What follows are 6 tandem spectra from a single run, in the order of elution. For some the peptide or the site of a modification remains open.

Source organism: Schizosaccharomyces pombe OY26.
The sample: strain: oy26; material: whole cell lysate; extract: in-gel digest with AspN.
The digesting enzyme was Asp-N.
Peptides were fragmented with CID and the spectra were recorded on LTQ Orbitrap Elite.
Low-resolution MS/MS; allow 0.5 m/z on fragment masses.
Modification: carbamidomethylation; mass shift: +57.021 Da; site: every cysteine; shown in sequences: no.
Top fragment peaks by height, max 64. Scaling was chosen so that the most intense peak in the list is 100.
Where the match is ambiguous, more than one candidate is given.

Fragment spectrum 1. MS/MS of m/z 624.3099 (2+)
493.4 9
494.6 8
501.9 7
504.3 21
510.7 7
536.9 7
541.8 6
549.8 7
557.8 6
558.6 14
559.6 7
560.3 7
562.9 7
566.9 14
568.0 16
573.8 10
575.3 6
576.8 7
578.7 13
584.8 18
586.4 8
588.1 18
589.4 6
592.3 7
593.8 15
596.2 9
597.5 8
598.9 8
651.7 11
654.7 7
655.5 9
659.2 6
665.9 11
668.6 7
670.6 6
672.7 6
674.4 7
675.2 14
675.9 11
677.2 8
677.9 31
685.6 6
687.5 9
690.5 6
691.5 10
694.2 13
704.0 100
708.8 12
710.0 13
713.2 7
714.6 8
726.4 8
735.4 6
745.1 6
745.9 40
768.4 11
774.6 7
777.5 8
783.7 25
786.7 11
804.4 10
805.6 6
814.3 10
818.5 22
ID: DEEEKLSREL
Conf.: leaning
Assigned peaks: y4 at 504.3, b6-H2O at 726.4

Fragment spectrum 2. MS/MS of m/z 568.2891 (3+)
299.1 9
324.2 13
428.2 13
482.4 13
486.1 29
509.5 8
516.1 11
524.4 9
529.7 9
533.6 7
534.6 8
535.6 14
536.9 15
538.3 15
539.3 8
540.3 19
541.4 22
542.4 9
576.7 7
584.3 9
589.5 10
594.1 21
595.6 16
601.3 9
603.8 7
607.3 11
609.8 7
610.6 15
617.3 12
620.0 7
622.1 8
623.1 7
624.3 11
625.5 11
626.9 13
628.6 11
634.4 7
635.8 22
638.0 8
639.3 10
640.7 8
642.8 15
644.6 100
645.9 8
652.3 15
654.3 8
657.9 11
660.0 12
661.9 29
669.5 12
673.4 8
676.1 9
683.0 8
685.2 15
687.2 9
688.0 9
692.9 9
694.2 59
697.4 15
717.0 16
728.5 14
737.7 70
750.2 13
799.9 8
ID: DNSVTNFRDLLGKSH
Conf.: confident
Molecular formula: C72H115N23O25
Theoretical neutral mass: 1701.8434 Da
Assigned peaks: y4 at 428.2, y5 +L at 541.4, y6 +L at 654.3, y9++ +FRD at 536.9, y10++ +N at 594.1, y11++ +T at 644.6, y12++ +V at 694.2, y13++ +S at 737.7, b3-H2O at 299.1, y5 isotope at 542.4

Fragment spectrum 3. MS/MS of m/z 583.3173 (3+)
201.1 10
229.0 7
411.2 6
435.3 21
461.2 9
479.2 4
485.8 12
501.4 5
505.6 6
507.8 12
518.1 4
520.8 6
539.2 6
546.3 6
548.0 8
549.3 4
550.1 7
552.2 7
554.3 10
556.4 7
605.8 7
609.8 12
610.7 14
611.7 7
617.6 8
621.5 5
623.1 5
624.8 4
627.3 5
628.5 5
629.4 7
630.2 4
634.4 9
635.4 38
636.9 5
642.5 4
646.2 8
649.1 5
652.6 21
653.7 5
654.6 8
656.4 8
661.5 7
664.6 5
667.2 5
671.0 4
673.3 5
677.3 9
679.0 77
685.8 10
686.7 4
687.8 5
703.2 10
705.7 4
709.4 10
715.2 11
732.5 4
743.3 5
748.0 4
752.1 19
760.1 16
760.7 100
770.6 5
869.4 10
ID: DLYSIWTPQLRKVE
Conf.: fairly confident
Molecular formula: C81H126N20O23
Theoretical neutral mass: 1746.9305 Da
Assigned peaks: y7 at 869.4, y7++ at 435.3, y8++ +T at 485.8, y10++ +IW at 635.4, y11++ +S at 679.0, y12++ +Y at 760.7, b4 at 479.2, b10++ at 609.8, b4-H2O at 461.2, a2 at 201.1

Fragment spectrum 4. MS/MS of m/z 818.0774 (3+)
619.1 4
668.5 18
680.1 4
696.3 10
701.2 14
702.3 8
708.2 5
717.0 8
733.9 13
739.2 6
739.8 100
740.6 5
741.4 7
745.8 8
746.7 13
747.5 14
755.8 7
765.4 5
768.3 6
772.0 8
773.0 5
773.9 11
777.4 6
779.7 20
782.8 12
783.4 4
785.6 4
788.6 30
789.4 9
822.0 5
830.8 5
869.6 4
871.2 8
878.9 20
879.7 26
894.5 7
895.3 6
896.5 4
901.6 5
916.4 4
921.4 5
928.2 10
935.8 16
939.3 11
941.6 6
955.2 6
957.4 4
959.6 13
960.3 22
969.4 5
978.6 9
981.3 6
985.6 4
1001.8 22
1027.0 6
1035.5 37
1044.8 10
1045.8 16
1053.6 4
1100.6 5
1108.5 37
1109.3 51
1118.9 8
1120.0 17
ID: DVPMQRVGRFTLNQNPTNFFA
Conf.: fairly confident
Molecular formula: C109H166N32O31S
Theoretical neutral mass: 2451.2117 Da
Assigned peaks: y6 at 696.3, y16++ at 941.6, y19++ +PMQ at 1120.0, b12++ at 701.2, b15++ +NQN at 878.9, b19++ at 1108.5, b19+++ at 739.8, b20+++ +F at 788.6, b18++ or y9-NH3 at 1035.5

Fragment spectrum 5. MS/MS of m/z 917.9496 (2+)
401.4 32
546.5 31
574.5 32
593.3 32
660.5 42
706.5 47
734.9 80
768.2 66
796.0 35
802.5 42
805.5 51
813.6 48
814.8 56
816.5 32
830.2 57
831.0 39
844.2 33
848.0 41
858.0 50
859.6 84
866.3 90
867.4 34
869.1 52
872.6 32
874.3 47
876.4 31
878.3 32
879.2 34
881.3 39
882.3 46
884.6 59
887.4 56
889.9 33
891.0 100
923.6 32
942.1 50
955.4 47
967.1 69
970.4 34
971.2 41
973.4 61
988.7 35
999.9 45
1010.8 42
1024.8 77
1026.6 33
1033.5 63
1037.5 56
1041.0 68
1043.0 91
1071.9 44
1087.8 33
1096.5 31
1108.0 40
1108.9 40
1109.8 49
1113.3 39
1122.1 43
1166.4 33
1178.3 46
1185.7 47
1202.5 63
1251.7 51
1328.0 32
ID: unidentified

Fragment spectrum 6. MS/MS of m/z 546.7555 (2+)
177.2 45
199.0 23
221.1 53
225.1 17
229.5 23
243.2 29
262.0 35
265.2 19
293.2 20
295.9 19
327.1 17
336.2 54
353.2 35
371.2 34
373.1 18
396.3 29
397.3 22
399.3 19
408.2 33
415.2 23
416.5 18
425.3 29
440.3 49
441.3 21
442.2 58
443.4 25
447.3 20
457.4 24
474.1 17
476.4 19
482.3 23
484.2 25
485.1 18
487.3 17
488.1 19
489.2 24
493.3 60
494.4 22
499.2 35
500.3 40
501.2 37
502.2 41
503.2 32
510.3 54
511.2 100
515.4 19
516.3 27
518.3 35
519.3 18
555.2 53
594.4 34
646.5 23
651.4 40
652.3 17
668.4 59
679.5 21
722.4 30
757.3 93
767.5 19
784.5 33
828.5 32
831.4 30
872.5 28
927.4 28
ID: DSPFFYGLF
Conf.: leaning
Assigned peaks: y3 +GLF at 336.2, y4 +Y at 499.2, y5 +F at 646.5, b4 at 447.3, b5 +F at 594.4, b6 +Y at 757.3, b8 +GL at 927.4